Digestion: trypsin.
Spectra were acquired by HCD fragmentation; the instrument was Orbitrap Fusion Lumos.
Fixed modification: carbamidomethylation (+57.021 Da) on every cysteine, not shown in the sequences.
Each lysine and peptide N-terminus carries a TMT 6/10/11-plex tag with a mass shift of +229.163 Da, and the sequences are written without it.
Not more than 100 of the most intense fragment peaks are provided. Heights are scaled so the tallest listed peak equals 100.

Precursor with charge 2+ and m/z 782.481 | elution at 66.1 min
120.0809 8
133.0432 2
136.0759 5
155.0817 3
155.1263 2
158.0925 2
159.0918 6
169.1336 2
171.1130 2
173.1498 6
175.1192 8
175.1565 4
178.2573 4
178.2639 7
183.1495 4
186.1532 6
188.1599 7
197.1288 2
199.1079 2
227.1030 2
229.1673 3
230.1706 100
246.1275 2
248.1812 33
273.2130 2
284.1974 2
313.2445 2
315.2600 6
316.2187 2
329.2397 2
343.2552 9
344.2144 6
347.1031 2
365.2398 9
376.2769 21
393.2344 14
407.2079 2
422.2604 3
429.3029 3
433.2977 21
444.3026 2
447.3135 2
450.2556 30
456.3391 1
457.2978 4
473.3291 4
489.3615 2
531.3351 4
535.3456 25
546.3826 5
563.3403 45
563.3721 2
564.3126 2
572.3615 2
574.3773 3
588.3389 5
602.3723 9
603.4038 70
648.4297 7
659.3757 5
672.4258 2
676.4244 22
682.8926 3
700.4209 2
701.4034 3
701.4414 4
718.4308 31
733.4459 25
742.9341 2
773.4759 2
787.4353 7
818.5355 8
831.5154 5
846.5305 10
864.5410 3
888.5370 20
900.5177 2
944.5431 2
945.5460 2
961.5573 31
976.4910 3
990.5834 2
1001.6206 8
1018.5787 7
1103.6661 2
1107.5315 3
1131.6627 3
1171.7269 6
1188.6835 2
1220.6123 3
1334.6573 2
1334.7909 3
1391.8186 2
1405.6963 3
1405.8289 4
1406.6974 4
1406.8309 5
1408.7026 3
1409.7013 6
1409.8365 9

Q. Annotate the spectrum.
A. 376.2769 [y1]; 433.2977 [y2]; 546.3826 [y3]; 603.4038 [y4]; 718.4308 [y5]; 831.5154 [y6]; 888.5370 [y7]; 1001.6206 [y8]; 1171.7269 [y10]; 393.2344 [b1]; 450.2556 [b2]; 563.3403 [b3]; 676.4244 [b4]; 733.4459 [b5]; 846.5305 [b6]; 961.5573 [b7]; 1018.5787 [b8]; 1131.6627 [b9]; 1188.6835 [b10]; 701.4034 [y5-NH3]; 365.2398 [a1]; 422.2604 [a2]; 535.3456 [a3]; 648.4297 [a4]; 818.5355 [a6]; 990.5834 [a8]; 1103.6661 [a9]; 773.4759 [prec-H2O++]; 171.1130 [int. GL]; 284.1974 [int. GLI]; 136.0759 [imm(Y)]; 230.1706 [cleaved tag]

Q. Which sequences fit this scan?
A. YGLIGLN[+0.9840]GIGK
Reliability: 99%

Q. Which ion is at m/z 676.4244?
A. m/z: 676.4244 | Ion: b4 | Description: the first 4 residues (YGLI), charge 1+

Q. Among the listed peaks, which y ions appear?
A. y1, y2, y3, y4, y5, y6, y7, y8 and y10.